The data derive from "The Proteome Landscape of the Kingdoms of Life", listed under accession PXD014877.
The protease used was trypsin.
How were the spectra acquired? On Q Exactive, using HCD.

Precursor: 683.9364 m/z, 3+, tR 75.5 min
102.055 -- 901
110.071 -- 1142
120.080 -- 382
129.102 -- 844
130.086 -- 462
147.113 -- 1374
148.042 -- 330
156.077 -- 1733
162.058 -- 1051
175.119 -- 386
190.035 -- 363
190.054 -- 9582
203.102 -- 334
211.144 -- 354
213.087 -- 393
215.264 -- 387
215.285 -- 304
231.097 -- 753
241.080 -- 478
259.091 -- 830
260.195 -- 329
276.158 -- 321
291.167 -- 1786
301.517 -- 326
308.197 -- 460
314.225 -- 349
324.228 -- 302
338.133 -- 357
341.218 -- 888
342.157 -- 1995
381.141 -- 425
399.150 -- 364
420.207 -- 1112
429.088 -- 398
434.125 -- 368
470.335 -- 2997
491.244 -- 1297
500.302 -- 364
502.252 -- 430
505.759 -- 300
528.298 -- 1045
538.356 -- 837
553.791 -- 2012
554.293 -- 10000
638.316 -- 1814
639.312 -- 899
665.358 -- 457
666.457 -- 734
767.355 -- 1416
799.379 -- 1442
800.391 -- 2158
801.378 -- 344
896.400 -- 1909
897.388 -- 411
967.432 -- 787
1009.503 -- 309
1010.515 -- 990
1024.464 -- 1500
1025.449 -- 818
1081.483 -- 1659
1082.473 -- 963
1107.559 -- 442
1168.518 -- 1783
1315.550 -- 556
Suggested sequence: (+42.01)-M(+15.99)EDATEM(+15.99)SGGAEEFAEGSK
Match confidence: 99%
Formula: C81H124N20O38S2 | Calculated mass: 2048.7827 Da | Precursor error: +2.3 ppm | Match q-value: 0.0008 | Organism: Gallus gallus | Precursor neutral mass: 2048.787 Da
Fragment ions:
* 102.055 = Imm-E
* 120.080 = Imm-F
* 129.102 = y1-H2O
* 130.086 = y1-NH3
* 147.113 = y1
* 162.058 = a1
* 190.054 = b1
* 291.167 = y3
* 420.207 = y4
* 434.125 = b3
* 491.244 = y5
* 638.316 = y6
* 767.355 = y7
* 896.400 = y8
* 967.432 = y9
* 1024.464 = y10
* 1081.483 = y11
* 1168.518 = y12
* 1315.550 = y13